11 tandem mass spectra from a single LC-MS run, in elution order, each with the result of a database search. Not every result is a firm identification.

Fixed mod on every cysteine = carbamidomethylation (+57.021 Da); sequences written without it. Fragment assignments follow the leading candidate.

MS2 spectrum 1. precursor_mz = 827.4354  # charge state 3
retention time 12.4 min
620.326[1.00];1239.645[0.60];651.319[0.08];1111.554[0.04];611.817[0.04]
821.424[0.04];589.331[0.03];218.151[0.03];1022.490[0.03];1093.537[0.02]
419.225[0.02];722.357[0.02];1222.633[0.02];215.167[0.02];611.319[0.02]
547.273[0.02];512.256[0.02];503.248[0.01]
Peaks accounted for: none
Possible sequences: no reliable match
Precursor neutral mass: 2479.284 Da

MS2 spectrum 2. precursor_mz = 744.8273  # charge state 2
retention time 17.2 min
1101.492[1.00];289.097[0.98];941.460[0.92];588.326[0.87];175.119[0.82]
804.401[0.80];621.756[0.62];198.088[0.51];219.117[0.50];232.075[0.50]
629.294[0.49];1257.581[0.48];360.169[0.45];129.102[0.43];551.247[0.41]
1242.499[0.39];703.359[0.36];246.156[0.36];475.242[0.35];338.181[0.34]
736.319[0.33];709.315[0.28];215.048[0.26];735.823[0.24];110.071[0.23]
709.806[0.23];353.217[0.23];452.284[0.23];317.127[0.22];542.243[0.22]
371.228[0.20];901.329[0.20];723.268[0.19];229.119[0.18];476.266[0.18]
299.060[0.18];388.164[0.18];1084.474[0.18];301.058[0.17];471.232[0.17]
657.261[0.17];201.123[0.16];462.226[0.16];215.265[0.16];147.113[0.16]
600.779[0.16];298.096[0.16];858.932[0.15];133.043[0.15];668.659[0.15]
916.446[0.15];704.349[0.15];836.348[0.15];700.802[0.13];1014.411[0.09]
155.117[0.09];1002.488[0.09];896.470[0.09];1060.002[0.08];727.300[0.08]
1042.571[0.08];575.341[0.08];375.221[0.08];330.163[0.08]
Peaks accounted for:
  110.071 immonium H
  133.043 immonium C(cam)
  175.119 y1
  201.123 DL-CO internal
  229.119 DL internal
  232.075 b2
  289.097 b3
  298.096 CH internal
  317.127 CGV internal
  330.163 TDL internal
  338.181 y2
  360.169 a4
  388.164 b4
  462.226 y7-H2O 2+
  471.232 y7 2+
  475.242 y3
  542.243 y8-H2O 2+
  551.247 y8 2+
  588.326 y4
  600.779 y9 2+
  629.294 y10 2+
  700.802 y11-NH3 2+
  703.359 y5
  709.315 y11 2+
  735.823 precursor-H2O 2+
  736.319 precursor-NH3 2+
  804.401 y6
  901.329 b8
  941.460 y7
  1014.411 b9
  1101.492 y8
  1257.581 y10
Possible sequences:
1) ACGVCHTDLHYR (0.99)
PTMs: only the fixed ones
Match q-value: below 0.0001
Precursor neutral mass: 1487.640 Da

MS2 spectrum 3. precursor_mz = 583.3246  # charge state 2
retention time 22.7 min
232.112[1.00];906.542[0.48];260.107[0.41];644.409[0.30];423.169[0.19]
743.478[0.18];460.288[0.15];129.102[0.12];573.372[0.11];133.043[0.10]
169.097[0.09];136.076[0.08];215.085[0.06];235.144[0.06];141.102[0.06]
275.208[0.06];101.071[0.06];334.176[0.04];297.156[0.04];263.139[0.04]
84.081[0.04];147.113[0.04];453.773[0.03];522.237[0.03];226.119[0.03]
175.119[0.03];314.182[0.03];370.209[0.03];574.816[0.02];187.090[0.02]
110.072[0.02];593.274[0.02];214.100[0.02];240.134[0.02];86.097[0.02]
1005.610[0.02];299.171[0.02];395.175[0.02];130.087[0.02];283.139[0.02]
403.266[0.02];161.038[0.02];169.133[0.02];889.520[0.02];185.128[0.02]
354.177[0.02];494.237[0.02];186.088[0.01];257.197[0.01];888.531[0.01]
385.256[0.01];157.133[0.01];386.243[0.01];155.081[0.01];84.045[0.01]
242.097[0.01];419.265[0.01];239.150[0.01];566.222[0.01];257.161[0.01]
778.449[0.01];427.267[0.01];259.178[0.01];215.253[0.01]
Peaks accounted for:
  84.045 immonium Q-NH3
  84.081 immonium K-NH3
  86.097 immonium L/I
  101.071 immonium Q
  129.102 y1-H2O
  130.087 y1-NH3
  133.043 a1
  136.076 immonium Y
  147.113 y1
  157.133 AI-CO internal
  185.128 AI internal
  186.088 GQ internal
  232.112 a2
  235.144 VY-CO internal
  242.097 b2-H2O
  257.161 QK internal
  257.197 y2-H2O
  260.107 b2
  263.139 VY internal
  275.208 y2
  299.171 IGQ internal
  314.182 GQK internal
  334.176 YVA internal
  370.209 AIGQ internal
  385.256 y3-H2O
  386.243 y3-NH3
  395.175 a3
  403.266 y3
  423.169 b3
  427.267 IGQK internal
  453.773 y8 2+
  460.288 y4
  522.237 b4
  573.372 y5
  574.816 precursor-NH3 2+
  593.274 b5
  644.409 y6
  743.478 y7
  889.520 y8-NH3
  906.542 y8
  1005.610 y9
Possible sequences:
1) CVYVAIGQKK (0.99)
PTMs: only the fixed ones
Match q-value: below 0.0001
Precursor neutral mass: 1164.635 Da

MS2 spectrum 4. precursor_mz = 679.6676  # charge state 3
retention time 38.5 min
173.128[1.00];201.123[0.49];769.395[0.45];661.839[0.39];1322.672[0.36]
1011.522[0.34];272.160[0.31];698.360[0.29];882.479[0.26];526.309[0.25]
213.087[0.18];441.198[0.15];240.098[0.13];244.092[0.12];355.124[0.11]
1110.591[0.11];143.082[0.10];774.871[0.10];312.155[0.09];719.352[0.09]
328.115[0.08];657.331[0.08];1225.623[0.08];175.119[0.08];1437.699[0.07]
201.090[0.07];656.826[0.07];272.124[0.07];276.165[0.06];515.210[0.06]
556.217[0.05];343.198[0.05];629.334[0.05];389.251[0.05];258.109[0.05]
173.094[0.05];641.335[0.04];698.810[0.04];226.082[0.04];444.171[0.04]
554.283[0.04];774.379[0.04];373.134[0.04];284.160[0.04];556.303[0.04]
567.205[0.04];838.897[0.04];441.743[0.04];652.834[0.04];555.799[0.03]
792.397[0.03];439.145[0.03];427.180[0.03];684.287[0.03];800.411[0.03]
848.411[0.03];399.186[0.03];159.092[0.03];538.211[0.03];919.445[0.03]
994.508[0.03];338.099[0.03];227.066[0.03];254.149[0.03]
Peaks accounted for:
  143.082 AA internal
  173.128 a2
  175.119 y1
  201.123 b2
  213.087 DP internal
  240.098 EQ-H2O internal
  244.092 QD internal
  254.149 b3-H2O
  258.109 EQ internal
  272.124 AAE internal
  272.160 b3
  276.165 y2
  312.155 PDV internal
  328.115 DPD internal
  343.198 b4
  355.124 EQD-H2O internal
  373.134 EQD internal
  389.251 y3
  427.180 DPDV internal
  441.198 PDVE internal
  441.743 y8 2+
  444.171 AEQD internal
  526.309 y4
  554.283 PDVEI internal
  555.799 y10 2+
  556.303 y10 2+ isotope
  641.335 y5
  652.834 y12-H2O 2+
  661.839 y12 2+
  698.360 y6
  719.352 y13 2+
  769.395 y7
  774.379 y14-H2O 2+
  774.871 y14-NH3 2+
  838.897 y15-H2O 2+
  882.479 y8
  1011.522 y9
  1110.591 y10
  1225.623 y11
  1322.672 y12
  1437.699 y13
Possible sequences:
1) SIAAEQDPDVEIAGDHLTR (0.99)
PTMs: none
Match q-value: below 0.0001
Precursor neutral mass: 2035.981 Da

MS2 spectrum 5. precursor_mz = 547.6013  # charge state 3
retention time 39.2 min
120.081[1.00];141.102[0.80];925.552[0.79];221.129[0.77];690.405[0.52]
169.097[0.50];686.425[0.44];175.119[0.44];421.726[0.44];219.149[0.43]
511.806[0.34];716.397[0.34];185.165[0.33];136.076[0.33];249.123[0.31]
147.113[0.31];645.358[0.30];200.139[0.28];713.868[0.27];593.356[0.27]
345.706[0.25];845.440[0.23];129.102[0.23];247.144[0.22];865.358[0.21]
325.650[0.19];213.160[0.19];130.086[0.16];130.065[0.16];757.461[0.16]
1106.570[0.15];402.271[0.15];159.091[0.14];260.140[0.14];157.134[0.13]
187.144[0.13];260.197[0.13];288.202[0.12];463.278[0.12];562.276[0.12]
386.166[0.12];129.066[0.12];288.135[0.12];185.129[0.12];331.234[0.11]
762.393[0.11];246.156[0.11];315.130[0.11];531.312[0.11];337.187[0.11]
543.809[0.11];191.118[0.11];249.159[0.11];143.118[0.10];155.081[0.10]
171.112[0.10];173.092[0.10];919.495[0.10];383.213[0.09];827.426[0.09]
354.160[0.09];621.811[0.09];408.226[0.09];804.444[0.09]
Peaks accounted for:
  120.081 immonium F
  129.102 y1-H2O
  130.086 y1-NH3
  147.113 y1
  221.129 a2
  249.123 b2
  260.197 y2
  315.130 EAN internal
  331.234 y3
  386.166 AEAN internal
  402.271 y4
  531.312 y5
  645.358 y6
  716.397 y7
  827.426 y8-H2O
  845.440 y8
Possible sequences:
1) TFFANSGAEANEAAIK (0.99)
PTMs: none
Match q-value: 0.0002
Precursor neutral mass: 1639.782 Da

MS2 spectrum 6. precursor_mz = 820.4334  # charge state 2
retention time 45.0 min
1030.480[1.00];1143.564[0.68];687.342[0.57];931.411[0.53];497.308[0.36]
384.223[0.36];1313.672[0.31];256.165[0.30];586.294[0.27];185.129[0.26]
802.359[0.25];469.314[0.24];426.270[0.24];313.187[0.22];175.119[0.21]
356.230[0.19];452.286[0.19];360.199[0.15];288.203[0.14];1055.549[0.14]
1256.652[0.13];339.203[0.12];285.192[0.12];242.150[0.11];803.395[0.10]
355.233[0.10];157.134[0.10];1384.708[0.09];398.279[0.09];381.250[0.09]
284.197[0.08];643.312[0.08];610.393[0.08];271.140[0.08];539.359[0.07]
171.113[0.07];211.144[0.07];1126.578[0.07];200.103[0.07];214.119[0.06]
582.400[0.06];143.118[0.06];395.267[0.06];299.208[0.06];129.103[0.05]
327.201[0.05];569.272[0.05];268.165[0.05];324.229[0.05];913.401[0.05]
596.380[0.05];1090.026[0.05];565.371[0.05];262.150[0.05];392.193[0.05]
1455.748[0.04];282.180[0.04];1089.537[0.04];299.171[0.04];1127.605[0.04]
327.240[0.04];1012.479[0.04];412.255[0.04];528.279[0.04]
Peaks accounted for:
  143.118 GL-CO internal
  157.134 a2
  171.113 GL internal
  175.119 y1
  185.129 b2
  200.103 AAG internal
  214.119 AAA internal
  242.150 AGL internal
  256.165 b3
  271.140 AAAG internal
  284.197 GLI internal
  299.208 a4
  313.187 AAGL internal
  327.201 b4
  355.233 AGLI internal
  356.230 a5
  360.199 y3
  384.223 b5
  469.314 a6
  497.308 b6
  569.272 y5-NH3
  582.400 a7
  586.294 y5
  610.393 b7
  687.342 y6
  913.401 y8-H2O
  931.411 y8
  1012.479 y9-H2O
  1030.480 y9
  1143.564 y10
  1256.652 y11
  1313.672 y12
  1384.708 y13
  1455.748 y14
Possible sequences:
1) LAAAGLIVEDTPEGQR (0.99)
PTMs: none
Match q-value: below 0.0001
Precursor neutral mass: 1638.852 Da

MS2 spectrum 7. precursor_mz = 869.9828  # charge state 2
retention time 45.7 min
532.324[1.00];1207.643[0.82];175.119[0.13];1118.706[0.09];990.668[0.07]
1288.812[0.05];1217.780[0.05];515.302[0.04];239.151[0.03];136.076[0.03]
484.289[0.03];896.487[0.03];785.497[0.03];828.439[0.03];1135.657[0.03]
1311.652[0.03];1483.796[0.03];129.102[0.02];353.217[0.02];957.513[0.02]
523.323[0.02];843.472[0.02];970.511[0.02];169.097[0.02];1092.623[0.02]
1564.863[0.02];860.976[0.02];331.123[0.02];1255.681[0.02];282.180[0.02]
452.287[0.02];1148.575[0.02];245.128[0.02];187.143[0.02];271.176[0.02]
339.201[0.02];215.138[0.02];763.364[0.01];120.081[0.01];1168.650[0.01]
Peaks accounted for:
  120.081 immonium F
  175.119 y1
  239.151 b2-NH3
  245.128 PF internal
  271.176 y2-NH3
  484.289 b4
  515.302 y4-NH3
  532.324 y4
  843.472 y7
  860.976 precursor-H2O 2+
  896.487 b9
  957.513 y8
  1092.623 b11
  1207.643 b12
  1255.681 y12
  1483.796 y14
  1564.863 b15
Possible sequences:
1) VRVEAAGVNPVDPFIR (0.90)
PTMs: none
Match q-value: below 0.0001
Precursor neutral mass: 1737.951 Da

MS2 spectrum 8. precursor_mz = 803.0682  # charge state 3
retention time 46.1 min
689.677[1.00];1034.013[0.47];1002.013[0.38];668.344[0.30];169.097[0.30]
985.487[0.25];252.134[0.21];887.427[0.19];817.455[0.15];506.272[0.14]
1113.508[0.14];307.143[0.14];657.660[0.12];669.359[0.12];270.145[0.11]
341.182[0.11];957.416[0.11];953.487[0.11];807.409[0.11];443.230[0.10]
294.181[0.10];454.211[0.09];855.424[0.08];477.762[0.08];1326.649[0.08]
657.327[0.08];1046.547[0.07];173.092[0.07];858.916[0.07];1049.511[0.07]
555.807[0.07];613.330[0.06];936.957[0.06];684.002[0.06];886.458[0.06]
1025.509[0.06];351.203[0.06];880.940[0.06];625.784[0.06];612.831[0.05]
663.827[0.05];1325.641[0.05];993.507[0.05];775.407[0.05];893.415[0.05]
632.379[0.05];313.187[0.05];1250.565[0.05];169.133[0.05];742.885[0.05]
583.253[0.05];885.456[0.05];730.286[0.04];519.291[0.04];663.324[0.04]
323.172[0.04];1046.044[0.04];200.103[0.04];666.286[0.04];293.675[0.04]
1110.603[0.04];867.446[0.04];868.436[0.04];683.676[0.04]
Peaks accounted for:
  173.092 b2
  252.134 b3-H2O
  270.145 b3
  294.181 PPV internal
  307.143 y2
  313.187 a4
  323.172 b4-H2O
  341.182 b4
  351.203 PPVG internal
  454.211 y3
  519.291 PAPPVG internal
  583.253 y4
  625.784 y10 2+
  730.286 y5
  855.424 y16-CH4SO 2+
  858.916 y15 2+
  887.427 y16 2+
  893.415 y7-CH4SO
  936.957 y17 2+
  953.487 y18-CH4SO 2+
  957.416 y7
  985.487 y18 2+
  1002.013 y19-CH4SO 2+
  1034.013 y19 2+
  1049.511 y9-CH4SO
  1113.508 y9
  1250.565 y10
Possible sequences:
1) ATPAPPVGPALGQHGVNIM(+15.99)EFCK (0.99)
PTMs: oxidation on M19
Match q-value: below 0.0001
Precursor neutral mass: 2406.183 Da

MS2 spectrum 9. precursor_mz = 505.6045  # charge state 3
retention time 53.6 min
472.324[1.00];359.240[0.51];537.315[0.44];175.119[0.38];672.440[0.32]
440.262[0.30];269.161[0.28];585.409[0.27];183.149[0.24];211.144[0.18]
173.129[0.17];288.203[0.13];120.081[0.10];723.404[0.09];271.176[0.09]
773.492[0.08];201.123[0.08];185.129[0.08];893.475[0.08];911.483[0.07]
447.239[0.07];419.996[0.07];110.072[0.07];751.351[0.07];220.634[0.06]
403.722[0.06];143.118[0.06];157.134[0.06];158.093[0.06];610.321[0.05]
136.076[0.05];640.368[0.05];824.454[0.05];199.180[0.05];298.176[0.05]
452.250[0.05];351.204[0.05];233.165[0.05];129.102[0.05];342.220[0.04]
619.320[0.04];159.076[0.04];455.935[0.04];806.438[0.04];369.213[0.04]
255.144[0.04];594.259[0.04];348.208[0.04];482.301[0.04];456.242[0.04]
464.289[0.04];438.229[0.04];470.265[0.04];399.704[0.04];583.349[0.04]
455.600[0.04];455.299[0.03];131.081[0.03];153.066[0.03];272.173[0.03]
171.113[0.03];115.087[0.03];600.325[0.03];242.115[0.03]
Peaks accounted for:
  120.081 immonium F
  143.118 a2
  158.093 y1-NH3
  171.113 b2
  175.119 y1
  220.634 y4 2+
  255.144 y2-NH3
  269.161 y5 2+
  272.173 y2
  369.213 TGLP internal
  440.262 y4
  537.315 y5
  594.259 b5
Possible sequences:
1) LGM(+15.99)FELTGLPPAPR (0.90)
PTMs: oxidation on M3
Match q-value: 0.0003
Precursor neutral mass: 1513.792 Da
Further peaks fit a co-eluting peptide: IPISATGTTSILALR, charge 3, m/z 505.30; its peaks: b2 211.144, y2 288.203, y3 359.240, y4 472.324, b5 482.301, b6 583.349, y5 585.409, b7 640.368, y6 672.440, y7 773.492

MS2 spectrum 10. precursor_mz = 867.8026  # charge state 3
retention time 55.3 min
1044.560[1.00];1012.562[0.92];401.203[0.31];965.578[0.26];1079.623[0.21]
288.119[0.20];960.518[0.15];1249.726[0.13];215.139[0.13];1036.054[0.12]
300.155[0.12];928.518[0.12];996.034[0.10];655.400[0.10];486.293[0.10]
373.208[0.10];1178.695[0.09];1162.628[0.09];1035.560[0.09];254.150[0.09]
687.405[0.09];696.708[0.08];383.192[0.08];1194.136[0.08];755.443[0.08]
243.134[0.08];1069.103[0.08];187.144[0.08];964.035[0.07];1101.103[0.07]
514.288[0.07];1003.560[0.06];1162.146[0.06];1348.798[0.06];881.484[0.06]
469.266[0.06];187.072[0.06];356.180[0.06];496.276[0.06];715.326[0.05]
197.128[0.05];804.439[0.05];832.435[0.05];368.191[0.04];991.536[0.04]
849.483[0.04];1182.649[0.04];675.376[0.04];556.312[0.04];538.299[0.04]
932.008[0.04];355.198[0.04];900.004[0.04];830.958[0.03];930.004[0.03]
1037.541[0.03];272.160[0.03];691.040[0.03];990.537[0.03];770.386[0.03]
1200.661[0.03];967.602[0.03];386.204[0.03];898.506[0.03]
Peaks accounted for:
  187.072 GE internal
  187.144 a2
  197.128 b2-H2O
  215.139 b2
  243.134 EL internal
  254.150 b3-H2O
  272.160 b3
  288.119 TGE internal
  300.155 GEL internal
  373.208 a4
  383.192 b4-H2O
  401.203 b4
  486.293 a5
  496.276 b5-H2O
  514.288 b5
  655.400 y11-CH4SO 2+
  687.405 y11 2+
  830.958 y14 2+
  849.483 y15-CH4SO 2+
  881.484 y15 2+
  898.506 y7-NH3
  900.004 y16-CH4SO 2+
  928.518 y17-CH4SO 2+
  932.008 y16 2+
  960.518 y17 2+
  964.035 y18-CH4SO 2+
  996.034 y18 2+
  1012.562 y19-CH4SO 2+
  1035.560 y19-H2O 2+
  1036.054 y19-NH3 2+
  1044.560 y19 2+
  1069.103 y20-CH4SO 2+
  1101.103 y20 2+
  1194.136 y22 2+
Possible sequences:
1) LTGELPAGTTATDM(+15.99)VLVITEQLRR (0.90)
PTMs: oxidation on M14
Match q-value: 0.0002
Precursor neutral mass: 2600.386 Da

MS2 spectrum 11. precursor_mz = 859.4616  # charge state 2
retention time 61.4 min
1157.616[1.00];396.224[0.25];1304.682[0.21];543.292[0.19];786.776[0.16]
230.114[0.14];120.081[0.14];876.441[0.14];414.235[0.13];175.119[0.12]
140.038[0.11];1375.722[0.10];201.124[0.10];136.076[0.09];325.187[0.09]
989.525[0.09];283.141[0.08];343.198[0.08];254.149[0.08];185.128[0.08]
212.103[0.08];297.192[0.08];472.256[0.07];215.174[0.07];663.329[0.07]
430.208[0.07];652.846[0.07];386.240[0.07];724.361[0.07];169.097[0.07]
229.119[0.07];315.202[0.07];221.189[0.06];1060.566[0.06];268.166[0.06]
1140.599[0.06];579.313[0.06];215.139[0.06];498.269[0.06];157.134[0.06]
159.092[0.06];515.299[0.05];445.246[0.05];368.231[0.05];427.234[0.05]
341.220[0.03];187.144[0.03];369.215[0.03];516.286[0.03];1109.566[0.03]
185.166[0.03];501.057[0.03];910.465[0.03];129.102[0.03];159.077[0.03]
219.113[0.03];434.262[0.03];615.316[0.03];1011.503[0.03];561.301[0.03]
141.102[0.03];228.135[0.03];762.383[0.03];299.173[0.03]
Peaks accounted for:
  120.081 immonium F
  129.102 y1-H2O
  141.102 PA-CO internal
  157.134 LA-CO internal
  159.077 GT internal
  169.097 PA internal
  185.128 LA internal
  187.144 TL-CO internal
  201.124 VT internal
  212.103 b3-H2O
  215.139 TL internal
  219.113 AF internal
  228.135 IN internal
  230.114 b3
  299.173 AIN internal
  315.202 a4
  325.187 b4-H2O
  343.198 b4
  386.240 a5
  396.224 b5-H2O
  414.235 b5
  430.208 y8-NH3 2+
  434.262 y4
  543.292 b6-H2O
  561.301 b6
  579.313 y11 2+
  652.846 y12 2+
  663.329 y6
  876.441 y8
  989.525 y9
  1060.566 y10
  1140.599 y11-NH3
  1157.616 y11
  1304.682 y12
  1375.722 y13
Possible sequences:
1) AGTLAFPAINVNDSVTK (0.99)
PTMs: none
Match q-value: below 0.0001
Precursor neutral mass: 1716.909 Da

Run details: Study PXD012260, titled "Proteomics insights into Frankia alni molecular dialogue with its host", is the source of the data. Sample from Frankia alni ACN14a. The digest was prepared with trypsin. Acquisition instrument: Q Exactive.